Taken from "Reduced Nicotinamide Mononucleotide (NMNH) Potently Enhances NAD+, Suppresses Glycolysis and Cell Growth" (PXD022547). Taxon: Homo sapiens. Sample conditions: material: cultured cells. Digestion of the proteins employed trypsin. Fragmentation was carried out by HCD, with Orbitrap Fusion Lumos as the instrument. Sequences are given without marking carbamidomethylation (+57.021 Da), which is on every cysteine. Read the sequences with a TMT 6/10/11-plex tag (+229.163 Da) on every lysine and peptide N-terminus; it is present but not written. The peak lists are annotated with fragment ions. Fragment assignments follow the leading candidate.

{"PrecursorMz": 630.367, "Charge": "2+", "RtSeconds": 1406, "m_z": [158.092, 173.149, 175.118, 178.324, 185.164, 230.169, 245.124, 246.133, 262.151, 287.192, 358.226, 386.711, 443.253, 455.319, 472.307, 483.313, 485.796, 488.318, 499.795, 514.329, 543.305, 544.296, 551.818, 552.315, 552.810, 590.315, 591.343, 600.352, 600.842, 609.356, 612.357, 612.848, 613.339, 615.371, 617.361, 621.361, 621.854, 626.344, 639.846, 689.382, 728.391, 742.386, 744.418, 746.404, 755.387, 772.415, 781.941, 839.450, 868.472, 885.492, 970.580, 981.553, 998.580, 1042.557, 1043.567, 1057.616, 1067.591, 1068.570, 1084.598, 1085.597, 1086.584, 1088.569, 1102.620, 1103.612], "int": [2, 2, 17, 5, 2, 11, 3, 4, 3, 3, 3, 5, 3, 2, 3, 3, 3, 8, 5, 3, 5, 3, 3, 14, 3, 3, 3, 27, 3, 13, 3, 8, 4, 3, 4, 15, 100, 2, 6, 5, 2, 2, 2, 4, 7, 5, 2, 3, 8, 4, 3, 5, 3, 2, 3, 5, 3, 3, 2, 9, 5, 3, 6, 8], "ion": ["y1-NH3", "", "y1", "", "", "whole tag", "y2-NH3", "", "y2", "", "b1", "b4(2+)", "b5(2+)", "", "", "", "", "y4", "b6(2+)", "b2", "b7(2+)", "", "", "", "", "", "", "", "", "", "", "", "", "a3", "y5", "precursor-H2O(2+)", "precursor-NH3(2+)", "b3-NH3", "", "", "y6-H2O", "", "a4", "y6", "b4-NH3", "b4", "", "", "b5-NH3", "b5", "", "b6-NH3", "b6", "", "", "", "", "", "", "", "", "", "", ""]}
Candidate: QREELLSR
ID confidence: 0.99
Molecular formula: C50[13C]4H95N16[15N]O17; Calculated mass: 1258.7196 Da; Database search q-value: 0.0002